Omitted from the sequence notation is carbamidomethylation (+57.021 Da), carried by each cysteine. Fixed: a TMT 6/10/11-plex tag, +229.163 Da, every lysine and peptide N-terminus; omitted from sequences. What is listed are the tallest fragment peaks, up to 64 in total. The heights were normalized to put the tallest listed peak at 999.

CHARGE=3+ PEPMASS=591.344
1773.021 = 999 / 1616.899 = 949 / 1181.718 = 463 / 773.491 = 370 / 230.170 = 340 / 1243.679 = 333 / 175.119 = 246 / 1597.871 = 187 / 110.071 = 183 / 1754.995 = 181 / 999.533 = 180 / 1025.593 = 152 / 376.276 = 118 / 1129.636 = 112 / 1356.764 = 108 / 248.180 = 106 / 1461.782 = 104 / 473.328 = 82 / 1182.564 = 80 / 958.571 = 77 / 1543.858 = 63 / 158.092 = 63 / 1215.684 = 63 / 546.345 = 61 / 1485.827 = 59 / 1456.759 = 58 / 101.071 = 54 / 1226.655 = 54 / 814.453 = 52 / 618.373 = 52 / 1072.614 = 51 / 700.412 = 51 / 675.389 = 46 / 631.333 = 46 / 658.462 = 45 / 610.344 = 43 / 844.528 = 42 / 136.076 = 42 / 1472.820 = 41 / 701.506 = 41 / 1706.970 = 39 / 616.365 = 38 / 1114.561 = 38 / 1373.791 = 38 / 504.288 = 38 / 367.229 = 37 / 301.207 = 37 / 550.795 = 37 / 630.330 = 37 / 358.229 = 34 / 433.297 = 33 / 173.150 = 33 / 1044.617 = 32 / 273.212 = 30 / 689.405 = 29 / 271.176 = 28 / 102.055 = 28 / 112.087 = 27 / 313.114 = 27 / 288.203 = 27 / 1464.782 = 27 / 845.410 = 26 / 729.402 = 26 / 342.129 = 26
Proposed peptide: AKDANNGNLQLR
Probability: 99%
Mods: only the fixed ones
Molecular formula: C69[13C]8H132N22[15N]2O23
Backbone bonds with an ion: 11 of 11
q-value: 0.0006
Order not shown by the fragments: none
Fragment ions: imm Q (101.07); imm R-NH3 (112.09); y1-NH3 (158.09); y1 (175.12); intact tag (230.17); y2-NH3 (271.18); a1 (273.21); y2 (288.20); b1 (301.21); b2 (658.46); y6 (700.41); b3 (773.49); y7 (814.45); b4 (844.53); b5 (958.57); y9 (999.53); a6 (1044.62); b6 (1072.61); y10 (1114.56); b7 (1129.64); a8 (1215.68); b8-NH3 (1226.66); b8 (1243.68); b9 (1356.76)

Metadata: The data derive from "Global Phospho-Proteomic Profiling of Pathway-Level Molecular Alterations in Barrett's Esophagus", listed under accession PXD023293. Organism of origin: Homo sapiens. Experimental condition: material: esophageal biopsy; multiplexed: Barrett's esophagus, paired adjacent normal and non-Barrett's control biopsies. The enzyme used for digestion was trypsin. The peptides were measured on Q Exactive HF-X. Peaks come from MaxQuant's processed lists, in which most multiply charged fragments are given as 1+.